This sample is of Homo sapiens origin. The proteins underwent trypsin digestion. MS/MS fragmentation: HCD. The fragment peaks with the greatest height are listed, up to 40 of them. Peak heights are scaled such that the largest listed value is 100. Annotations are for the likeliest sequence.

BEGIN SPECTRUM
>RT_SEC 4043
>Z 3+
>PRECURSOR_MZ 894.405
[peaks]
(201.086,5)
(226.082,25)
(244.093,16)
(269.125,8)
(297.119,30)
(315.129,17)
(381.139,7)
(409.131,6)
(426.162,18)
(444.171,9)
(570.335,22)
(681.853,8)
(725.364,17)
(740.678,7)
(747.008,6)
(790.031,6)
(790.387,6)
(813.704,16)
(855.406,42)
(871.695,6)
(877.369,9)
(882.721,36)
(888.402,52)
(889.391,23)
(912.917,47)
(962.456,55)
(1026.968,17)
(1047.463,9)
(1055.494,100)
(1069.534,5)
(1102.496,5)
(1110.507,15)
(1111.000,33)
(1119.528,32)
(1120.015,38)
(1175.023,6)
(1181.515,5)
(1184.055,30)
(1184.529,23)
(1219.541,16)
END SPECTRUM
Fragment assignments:
* 570.335 = y5
* 1069.534 = y10
* 681.853 = y12++
* 725.364 = y13++
* 855.406 = y15++
* 912.917 = y16++
* 962.456 = y17++
* 1026.968 = y18++
* 1055.494 = y19++
* 1119.528 = y20++
* 1184.055 = y21++
* 1219.541 = y22++
* 244.093 = b2
* 315.129 = b3
* 444.171 = b4
* 1110.507 = y20-H2O++
* 1111.000 = y20-NH3++
* 1175.023 = y21-H2O++
* 226.082 = b2-H2O
* 297.119 = b3-H2O
* 426.162 = b4-H2O
* 1181.515 = b22-NH3++
* 888.402 = precursor-H2O+++
* 201.086 = internal AE
Peptide matches:
1. ENAEQGEVDMESHRNANAEPAVQR, probability 99%
Elemental formula: C106H169N37O43S
Intensity explained: 75%
Bond coverage: 12 of 23
Protein: CD99 antigen (CD99, P14209)
Measured neutral mass: 2680.193 Da
Order taken from the database: E1-N2, M10-E11, H13-R14, N15-E19, P20-R24